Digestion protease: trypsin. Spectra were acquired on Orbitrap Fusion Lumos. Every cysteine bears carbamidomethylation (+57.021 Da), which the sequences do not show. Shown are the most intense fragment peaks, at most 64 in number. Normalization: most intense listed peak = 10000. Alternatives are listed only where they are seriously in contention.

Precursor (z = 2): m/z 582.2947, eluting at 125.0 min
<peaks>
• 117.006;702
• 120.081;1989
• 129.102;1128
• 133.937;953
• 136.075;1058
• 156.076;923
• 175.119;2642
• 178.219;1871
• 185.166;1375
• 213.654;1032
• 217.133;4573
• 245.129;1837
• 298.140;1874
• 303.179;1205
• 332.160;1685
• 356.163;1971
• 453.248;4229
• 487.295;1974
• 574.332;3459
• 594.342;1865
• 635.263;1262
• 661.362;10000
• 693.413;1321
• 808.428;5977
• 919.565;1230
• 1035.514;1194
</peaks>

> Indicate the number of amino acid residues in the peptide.
It has 10 residues.

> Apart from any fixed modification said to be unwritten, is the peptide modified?
Yes. To be listed: cyclisation to pyroglutamate on the N-terminus.

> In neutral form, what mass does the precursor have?
1162.575 Da [(m/z − 1.00728) × 2].

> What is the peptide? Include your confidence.
* [-17.0265]-QFPFSSALQR (confident, 99%)

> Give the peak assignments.
  120.081 imm. F
  175.119 y1
  217.133 int(FP-CO)
  245.129 int(FP)
  303.179 y2
  332.160 int(PFS)
  356.163 b3
  453.248 y8(2+)
  487.295 y4
  574.332 y5
  661.362 y6
  808.428 y7
  1035.514 y9-NH3

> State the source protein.
Polyamine-transporting ATPase 13A3 (ATP13A3, Q9H7F0), residues 625 to 634 (shared; other genes: 1).

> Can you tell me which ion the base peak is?
m/z 661.362 is labelled y6, which refers to the last 6 residues (SSALQR), charge 1+.